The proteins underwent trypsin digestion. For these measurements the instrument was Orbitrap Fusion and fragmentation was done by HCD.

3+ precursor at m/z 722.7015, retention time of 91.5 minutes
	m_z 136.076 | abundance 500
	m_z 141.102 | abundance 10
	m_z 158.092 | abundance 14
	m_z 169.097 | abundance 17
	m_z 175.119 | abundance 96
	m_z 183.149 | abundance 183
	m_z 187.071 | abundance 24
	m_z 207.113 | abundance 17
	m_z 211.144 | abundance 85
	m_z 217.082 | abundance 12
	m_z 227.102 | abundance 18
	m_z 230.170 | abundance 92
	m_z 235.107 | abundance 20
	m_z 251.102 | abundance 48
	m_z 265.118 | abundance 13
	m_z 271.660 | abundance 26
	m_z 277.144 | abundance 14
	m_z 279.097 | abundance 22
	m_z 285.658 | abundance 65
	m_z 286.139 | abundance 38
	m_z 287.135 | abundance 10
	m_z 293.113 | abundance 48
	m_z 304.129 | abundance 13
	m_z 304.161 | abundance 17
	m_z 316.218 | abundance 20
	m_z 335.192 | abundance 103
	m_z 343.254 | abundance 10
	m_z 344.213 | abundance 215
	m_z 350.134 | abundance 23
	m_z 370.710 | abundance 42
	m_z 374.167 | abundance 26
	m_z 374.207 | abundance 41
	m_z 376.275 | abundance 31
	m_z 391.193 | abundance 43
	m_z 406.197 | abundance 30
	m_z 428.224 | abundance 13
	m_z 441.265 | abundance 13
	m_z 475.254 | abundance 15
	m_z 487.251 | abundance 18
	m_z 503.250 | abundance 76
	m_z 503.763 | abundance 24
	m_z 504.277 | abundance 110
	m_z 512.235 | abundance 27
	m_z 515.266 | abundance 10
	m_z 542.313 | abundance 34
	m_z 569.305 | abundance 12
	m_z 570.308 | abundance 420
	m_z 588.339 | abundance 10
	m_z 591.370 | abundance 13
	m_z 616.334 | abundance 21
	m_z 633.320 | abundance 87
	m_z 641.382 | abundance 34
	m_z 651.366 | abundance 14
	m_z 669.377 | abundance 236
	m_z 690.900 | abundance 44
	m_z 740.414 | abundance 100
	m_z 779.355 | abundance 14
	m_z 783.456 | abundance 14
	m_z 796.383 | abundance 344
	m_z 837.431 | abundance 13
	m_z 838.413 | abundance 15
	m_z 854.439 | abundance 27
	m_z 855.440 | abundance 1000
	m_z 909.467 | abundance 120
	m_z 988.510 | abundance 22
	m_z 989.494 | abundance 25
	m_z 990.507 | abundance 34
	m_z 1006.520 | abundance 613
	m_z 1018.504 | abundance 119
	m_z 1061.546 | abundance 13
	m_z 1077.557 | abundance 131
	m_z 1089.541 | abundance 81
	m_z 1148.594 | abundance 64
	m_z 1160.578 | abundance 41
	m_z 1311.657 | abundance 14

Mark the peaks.
855.440 (b6), 1006.520 (y8), 136.076 (Imm-Y), 570.308 (b3), 796.383 (y6), 669.377 (b4), 344.213 (b1), 183.149 (int(PI-CO)), 1077.557 (y9), 909.467 (y7), 1018.504 (b7), 504.277 (y4), 740.414 (b5), 175.119 (y1), 230.170 (whole tag), 633.320 (y5), 211.144 (int(PI)), 1089.541 (b8), 503.250 (int(PIYE)), 1148.594 (y10), 293.113 (int(YE)), 251.102 (int(DY-CO)), 391.193 (y3), 1160.578 (b9), 374.207 (int(PIY)), 286.139 (int(VAD)), 990.507 (a7), 542.313 (a3), 641.382 (a4), 406.197 (int(IYE)), 512.235 (int(PEVAD)), 374.167 (y3-NH3), 989.494 (y8-NH3), 187.071 (int(AD)), 503.763 (y8(2+)), 350.134 (int(ADY)), 988.510 (y8-H2O), 279.097 (int(DY)), 616.334 (int(PIYEL)), 235.107 (int(YA)), 316.218 (a1), 487.251 (y4-NH3), 227.102 (int(PE)), 169.097 (int(AP)), 304.161 (y2), 207.113 (int(YA-CO)), 838.413 (b6-NH3), 651.366 (b4-H2O), 158.092 (y1-NH3), 779.355 (y6-NH3), 1311.657 (y11), 265.118 (int(YE-CO)), 837.431 (b6-H2O), 441.265 (b2), 1061.546 (a8), 217.082 (int(SE)), 141.102 (int(AP-CO)), 287.135 (y2-NH3)

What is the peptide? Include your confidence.
[TMT6plex]-NPEVADYAAPIYELSER (very high)